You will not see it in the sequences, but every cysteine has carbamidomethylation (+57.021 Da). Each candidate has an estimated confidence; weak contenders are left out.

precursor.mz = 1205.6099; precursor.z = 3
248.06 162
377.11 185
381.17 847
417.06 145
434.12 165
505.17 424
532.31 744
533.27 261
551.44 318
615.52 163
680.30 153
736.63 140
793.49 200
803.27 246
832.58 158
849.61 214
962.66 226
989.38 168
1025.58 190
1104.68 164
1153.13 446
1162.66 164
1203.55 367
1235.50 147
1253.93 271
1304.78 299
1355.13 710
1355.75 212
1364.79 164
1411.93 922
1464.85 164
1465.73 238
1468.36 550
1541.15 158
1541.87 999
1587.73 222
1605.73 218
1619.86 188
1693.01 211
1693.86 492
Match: CSEGVFLLTTTPR[Label:13C(6)15N(4)]PVIVEPLEQLDDEDGLPEK[Label:13C(6)15N(2)]
Reliability: probable
Formula: C146[13C]12H254N32[15N]6O55S
Theoretical neutral mass: 3613.8192 Da
Mass error: -3.1 ppm
Residues the ladder does not order: C1-S2, P12-E18, P19-L23, D24-D27, G28-L29, P30-K32
Assignments:
y27++	1541.87
y25++	1411.93
y3	381.17
y24++	1355.13
y26++	1468.36
y21++	1203.55
y5	551.44
y23++	1304.78
y14-H2O	1587.73
y14	1605.73
b7	793.49
y9	1025.58
y29++	1619.86
b3	377.11
b4	434.12
b2	248.06
b6	680.30

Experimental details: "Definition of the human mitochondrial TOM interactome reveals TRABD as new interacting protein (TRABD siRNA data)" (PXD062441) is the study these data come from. The specimen is from Homo sapiens. Sample details: strain: HEK293 Flp-In T-REx; material: whole cell lysate; medium: SILAC DMEM high glucose with 10% dialyzed FBS; time: 72 h after siRNA transfection; silac mix: TRABD siRNA versus non-targeting siRNA. Proteins were digested with trypsin. Setup: Orbitrap Ascend, HCD. Low-resolution MS/MS; allow 0.5 m/z on fragment masses.